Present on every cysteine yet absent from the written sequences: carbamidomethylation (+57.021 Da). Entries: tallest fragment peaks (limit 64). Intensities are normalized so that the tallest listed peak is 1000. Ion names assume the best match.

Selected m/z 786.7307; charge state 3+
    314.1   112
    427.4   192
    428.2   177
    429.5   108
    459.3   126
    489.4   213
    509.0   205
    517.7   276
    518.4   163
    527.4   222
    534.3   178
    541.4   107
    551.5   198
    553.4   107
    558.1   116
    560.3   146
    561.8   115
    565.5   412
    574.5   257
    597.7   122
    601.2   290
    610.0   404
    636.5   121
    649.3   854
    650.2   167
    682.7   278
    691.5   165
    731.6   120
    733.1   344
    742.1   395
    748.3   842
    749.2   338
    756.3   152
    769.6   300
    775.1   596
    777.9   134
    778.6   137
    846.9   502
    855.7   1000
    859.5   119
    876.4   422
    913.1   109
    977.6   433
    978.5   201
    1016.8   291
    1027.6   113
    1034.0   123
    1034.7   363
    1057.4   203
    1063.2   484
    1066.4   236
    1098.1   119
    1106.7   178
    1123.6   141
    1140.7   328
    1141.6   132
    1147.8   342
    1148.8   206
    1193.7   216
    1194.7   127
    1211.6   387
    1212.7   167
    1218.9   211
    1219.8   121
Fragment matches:
- y5, 534.3
- y6 +D, 649.3
- y7 +V, 748.3
- y8 +Q, 876.4
- y9 +T, 977.6
- y9^2+, 489.4
- y10 +Y, 1140.7
- y11 +A, 1211.6
- y18^2+, 1016.8
- y19^2+ +V, 1066.4
- b9, 1034.7
- b10 +I, 1147.8
- b10^2+, 574.5
- b11 +A, 1218.9
- b11^2+, 610.0
- b12^2+ +Y, 691.5
- b13^2+ +T, 742.1
- b15^2+ +QV, 855.7
- b16^2+ +D, 913.1
- b18^2+ +DN, 1027.6
- b19^2+ +A, 1063.2
- b20^2+ +S, 1106.7
- y8-17, 859.5
- b10-18^2+, 565.5
- b12-18^2+, 682.7
- b13-18^2+, 733.1
- y6 M+1, 650.2
- y7 M+1, 749.2
- y9 M+1, 978.5
- y10 M+1, 1141.6
- b10 M+1, 1148.8
- y11 M+1, 1212.7
- b11 M+1, 1219.8
Candidate sequences:
1. NLVIQHNNTIAYTQVDDNASK	0.99
Calculated mass: 2357.1612 Da | Error: +3.9 ppm | Explained intensity: 65% | Backbone bonds with an ion: 13 of 20 | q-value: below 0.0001 | Protein match: FeS assembly protein SufD (sufD, A0A0H3KFA1) | Species: Staphylococcus aureus | Order not fixed by the main ion series: N1-L2, I4-T9, D17-N18

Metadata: Source organism: Staphylococcus aureus subsp. aureus str. Newman. Conditions of this sample: strain: Newman; material: cells; medium: chemically defined medium without methionine; treatment: methionine addition after methionine deprivation; dose: 10 mM methionine; time: 240 min after methionine addition; method: Orbitrap Elite, label-free. The digesting enzyme was trypsin. The fragments were produced by CID. Fragment m/z values are accurate only to about 0.5.